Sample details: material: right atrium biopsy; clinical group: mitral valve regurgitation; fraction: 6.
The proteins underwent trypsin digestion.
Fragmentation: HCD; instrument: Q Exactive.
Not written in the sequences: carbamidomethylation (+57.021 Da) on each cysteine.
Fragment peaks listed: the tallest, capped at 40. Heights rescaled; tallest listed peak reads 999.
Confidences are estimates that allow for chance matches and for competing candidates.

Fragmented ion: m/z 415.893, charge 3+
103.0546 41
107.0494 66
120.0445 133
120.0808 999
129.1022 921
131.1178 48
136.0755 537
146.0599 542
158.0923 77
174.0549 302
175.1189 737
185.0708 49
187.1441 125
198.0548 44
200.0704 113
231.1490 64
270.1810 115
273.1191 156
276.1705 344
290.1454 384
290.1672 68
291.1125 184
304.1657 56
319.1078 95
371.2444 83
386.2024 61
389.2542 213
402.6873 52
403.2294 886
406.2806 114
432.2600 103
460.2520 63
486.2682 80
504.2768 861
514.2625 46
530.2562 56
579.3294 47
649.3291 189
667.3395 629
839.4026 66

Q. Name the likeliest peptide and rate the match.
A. {"FKLW(+3.99)YTLDR": "fairly confident"}

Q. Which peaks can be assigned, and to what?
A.
120.0808 → imm(F)
136.0755 → imm(Y)
158.0923 → y1-17
175.1189 → y1
273.1191 → y2-17
276.1705 → b2
290.1454 → y2
290.1672 → b4^2
304.1657 → int LW(+3.99)
371.2444 → b3-18
386.2024 → y3-17
389.2542 → b3
403.2294 → y3
432.2600 → int KLW(+3.99)
486.2682 → y4-18
504.2768 → y4
579.3294 → b4
649.3291 → y5-18
667.3395 → y5
839.4026 → y6-18

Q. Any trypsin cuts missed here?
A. 1 skipped, after K2.

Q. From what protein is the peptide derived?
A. NADH-cytochrome b5 reductase 3 (CYB5R3, P00387), residues 233 to 241.

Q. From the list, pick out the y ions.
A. y1, y2, y3, y4 and y5.